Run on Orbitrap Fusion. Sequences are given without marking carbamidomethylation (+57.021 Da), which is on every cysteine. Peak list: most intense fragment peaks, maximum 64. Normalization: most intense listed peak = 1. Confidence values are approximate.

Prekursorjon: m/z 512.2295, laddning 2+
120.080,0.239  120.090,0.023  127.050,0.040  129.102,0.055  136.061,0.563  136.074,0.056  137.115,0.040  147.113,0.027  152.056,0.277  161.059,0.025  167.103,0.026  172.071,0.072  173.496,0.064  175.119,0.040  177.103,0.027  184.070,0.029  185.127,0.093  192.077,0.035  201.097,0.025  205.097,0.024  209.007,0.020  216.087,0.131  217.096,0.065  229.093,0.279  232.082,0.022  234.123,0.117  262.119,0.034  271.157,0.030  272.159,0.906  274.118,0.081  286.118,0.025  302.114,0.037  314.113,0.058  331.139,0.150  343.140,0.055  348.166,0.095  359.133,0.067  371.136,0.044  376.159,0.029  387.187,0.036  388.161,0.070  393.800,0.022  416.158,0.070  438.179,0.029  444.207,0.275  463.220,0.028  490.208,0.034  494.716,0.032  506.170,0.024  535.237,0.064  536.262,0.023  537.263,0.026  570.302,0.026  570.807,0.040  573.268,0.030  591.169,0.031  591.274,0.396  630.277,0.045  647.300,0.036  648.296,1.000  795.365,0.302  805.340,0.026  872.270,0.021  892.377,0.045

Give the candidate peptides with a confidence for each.
GGNFGFGDSR[Label:13C(6)15N(4)]
Conf.: near certain

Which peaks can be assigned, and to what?
648.296: y6
272.159: y2
591.274: y5
795.365: y7
229.093: b3
444.207: y4
120.080: immonium F
234.123: internal-NF-CO
348.166: a4
185.127: y1
172.071: internal-GN
416.158: b5-NH3
359.133: b4-NH3
892.377: y8-NH3
387.187: y3
262.119: internal-NF
573.268: y5-H2O
376.159: b4
177.103: internal-FG-CO
201.097: a3
205.097: internal-FG